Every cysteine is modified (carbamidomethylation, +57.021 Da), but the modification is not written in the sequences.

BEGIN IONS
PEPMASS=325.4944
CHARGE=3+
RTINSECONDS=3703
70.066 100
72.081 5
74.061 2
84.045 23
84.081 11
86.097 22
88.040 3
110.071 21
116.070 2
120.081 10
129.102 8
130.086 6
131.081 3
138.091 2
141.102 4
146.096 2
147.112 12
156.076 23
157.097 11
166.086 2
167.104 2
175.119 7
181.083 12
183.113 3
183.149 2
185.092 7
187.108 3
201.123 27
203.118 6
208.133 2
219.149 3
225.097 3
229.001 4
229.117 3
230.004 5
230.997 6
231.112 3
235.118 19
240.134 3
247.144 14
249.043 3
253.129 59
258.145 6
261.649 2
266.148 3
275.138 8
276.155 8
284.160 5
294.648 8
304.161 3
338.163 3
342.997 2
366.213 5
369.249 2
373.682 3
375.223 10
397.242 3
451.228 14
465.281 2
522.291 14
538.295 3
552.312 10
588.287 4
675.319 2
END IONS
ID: DLASHFER
Est. probability: 99%
Theoretical neutral mass: 973.4617 Da | Backbone bonds with an ion: 6 of 7 | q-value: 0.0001 | From protein: Sorbin and SH3 domain-containing protein 1 (Sorbs1, Q62417) | Protein positions: 646-653 | Species: Mus musculus | Order not shown by the fragments: D1-L2
Interpreted peaks: [(84.045, "imm E-H2O"), (86.097, "imm L/I"), (88.040, "a(1)"), (110.071, "imm H"), (120.081, "imm F"), (175.119, "y(1)"), (201.123, "a(2)"), (229.117, "b(2)"), (294.648, "y(4)++"), (304.161, "y(2)"), (338.163, "y(5)++"), (373.682, "y(6)++"), (451.228, "y(3)"), (588.287, "y(4)"), (675.319, "y(5)")]

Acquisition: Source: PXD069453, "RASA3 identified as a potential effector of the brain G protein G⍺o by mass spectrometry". Species: Mus musculus. Experimental condition: material: whole brain lysate immunoprecipitate; treatment: control IgG IP; extract: gel plug in-gel tryptic digest. The proteins were cleaved with trypsin. Acquisition was done on Q Exactive Plus.